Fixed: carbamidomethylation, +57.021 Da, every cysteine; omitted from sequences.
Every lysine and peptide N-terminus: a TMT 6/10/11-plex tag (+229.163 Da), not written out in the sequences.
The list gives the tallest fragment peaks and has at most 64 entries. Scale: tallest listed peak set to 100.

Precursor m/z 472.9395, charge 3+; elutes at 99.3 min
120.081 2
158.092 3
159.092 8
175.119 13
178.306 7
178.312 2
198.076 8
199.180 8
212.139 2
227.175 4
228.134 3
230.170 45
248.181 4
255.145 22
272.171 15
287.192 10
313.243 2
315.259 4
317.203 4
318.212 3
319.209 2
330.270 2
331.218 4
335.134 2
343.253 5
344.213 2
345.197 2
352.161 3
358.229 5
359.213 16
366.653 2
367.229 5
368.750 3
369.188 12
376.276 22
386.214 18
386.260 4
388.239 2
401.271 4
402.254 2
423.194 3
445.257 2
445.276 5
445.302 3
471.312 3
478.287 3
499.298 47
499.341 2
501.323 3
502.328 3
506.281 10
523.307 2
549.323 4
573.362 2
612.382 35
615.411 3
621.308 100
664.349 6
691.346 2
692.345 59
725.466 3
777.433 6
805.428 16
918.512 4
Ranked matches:
1. EFDALLINPR: confident, 99%
PTMs: only the fixed ones
Elemental formula: C62[13C]4H106N15[15N]O18
Error: -0.6 ppm
Bonds covered: 9 of 9
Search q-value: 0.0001
Protein match: Guanine deaminase (Gda, Q9R111)
Species: Mus musculus
Precursor neutral mass: 1415.797 Da
Peak labels: 120.081 (Imm-F) | 158.092 (y(1)-NH3+) | 175.119 (y(1)+) | 199.180 (int(LL-CO)) | 227.175 (int(LL)) | 228.134 (int(IN)) | 230.170 (cleaved tag) | 255.145 (y(2)-NH3+) | 272.171 (y(2)+) | 331.218 (a(1)+) | 359.213 (b(1)+) | 369.188 (y(3)-NH3+) | 386.214 (y(3)+) | 478.287 (a(2)+) | 499.298 (y(4)+) | 506.281 (b(2)+) | 612.382 (y(5)+) | 621.308 (b(3)+) | 664.349 (a(4)+) | 692.345 (b(4)+) | 725.466 (y(6)+) | 777.433 (a(5)+) | 805.428 (b(5)+) | 918.512 (b(6)+)

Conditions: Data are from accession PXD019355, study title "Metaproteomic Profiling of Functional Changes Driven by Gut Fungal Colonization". Organism: Mus musculus. Sample details: material: jejunal tissue. Digested with trypsin. Precursors were fragmented using HCD; instrument: Orbitrap Fusion Lumos.